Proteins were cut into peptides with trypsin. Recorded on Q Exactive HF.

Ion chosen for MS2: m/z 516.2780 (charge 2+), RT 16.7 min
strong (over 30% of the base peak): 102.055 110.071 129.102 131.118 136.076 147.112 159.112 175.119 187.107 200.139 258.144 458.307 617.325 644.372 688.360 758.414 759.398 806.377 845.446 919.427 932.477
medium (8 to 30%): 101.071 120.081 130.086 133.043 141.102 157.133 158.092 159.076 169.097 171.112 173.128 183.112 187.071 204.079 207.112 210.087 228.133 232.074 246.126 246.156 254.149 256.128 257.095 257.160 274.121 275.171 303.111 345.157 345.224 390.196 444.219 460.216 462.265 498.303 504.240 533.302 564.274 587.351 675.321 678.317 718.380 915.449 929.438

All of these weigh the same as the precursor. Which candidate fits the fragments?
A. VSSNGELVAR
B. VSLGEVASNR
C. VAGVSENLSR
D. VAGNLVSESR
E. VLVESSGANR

A
Counting the matched b and y ions gives 10 for A, 4 for B, 4 for C, 4 for D and 2 for E.

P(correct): 0.99
Matched peaks: y(8) at 845.446, y(9) at 932.477, y(1) at 175.119, b(2) at 187.107, y(6) at 644.372, a(2) at 159.112, y(4) at 458.307, y(7) at 758.414, immonium E at 102.055, y(3) at 345.224, y(2) at 246.156, y(5) at 587.351, b(2)-H2O at 169.097, y(9)-NH3 at 915.449, b(3)-H2O at 256.128, y(1)-NH3 at 158.092